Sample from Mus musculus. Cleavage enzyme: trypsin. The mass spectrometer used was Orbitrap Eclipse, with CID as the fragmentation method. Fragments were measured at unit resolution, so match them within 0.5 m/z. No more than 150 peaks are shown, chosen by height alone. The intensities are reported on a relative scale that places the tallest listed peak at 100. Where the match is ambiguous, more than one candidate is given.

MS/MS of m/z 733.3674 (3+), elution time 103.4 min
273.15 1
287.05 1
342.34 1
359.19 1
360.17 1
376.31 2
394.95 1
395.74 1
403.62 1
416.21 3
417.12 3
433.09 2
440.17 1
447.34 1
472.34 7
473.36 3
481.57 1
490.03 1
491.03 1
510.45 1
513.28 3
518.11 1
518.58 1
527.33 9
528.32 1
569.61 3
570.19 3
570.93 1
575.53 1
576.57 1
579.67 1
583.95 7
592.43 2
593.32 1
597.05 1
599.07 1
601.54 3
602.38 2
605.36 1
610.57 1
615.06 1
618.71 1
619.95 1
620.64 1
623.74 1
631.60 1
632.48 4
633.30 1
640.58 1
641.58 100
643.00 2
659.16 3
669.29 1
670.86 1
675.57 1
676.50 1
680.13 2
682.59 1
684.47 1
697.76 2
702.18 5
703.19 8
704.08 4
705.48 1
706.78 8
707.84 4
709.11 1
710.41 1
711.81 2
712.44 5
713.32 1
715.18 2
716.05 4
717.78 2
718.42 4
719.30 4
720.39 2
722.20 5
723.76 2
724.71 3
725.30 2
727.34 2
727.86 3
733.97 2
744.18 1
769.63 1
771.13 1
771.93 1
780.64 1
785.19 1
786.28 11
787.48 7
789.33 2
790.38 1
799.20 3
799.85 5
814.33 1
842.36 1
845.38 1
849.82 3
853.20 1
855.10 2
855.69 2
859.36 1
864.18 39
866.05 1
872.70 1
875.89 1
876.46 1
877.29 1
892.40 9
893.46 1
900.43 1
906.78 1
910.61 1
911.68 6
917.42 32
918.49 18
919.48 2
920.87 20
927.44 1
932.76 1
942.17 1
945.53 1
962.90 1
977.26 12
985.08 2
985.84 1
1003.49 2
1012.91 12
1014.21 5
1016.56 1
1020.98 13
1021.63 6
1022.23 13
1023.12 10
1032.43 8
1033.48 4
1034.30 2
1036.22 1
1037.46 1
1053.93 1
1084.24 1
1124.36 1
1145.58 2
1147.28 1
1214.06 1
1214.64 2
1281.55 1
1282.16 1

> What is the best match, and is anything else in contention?
(+229.16)-ADRFSSC(+57.02)IDMGQELLAR
Reliability: very strong
Competing matches: none found

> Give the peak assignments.
472.34 -> y4; 786.28 -> y7; 917.42 -> y8; 1032.43 -> y9; 1145.58 -> y10; 892.40 -> y15 2+; 416.21 -> b2; 719.30 -> b4; 527.33 -> b7 2+; 583.95 -> b8 2+; 641.58 -> b9 2+; 706.78 -> b10 2+; 864.18 -> b13 2+; 920.87 -> b14 2+; 977.26 -> b15 2+; 1012.91 -> b16 2+; 712.44 -> y6-NH3; 713.32 -> y6-NH3 13C; 720.39 -> b4 13C; 787.48 -> y7 13C; 918.49 -> y8 13C; 1033.48 -> y9 13C

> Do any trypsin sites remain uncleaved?
Uncut after R3; total 1.

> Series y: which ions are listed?
y4, y7, y8, y9, y10 and y15.

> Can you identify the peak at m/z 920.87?
m/z 920.87 represents b14 2+, namely the first 14 residues (ADRFSSCIDMGQEL), charge 2+.

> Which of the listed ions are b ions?
b2, b4, b7, b8, b9, b10, b13, b14, b15 and b16.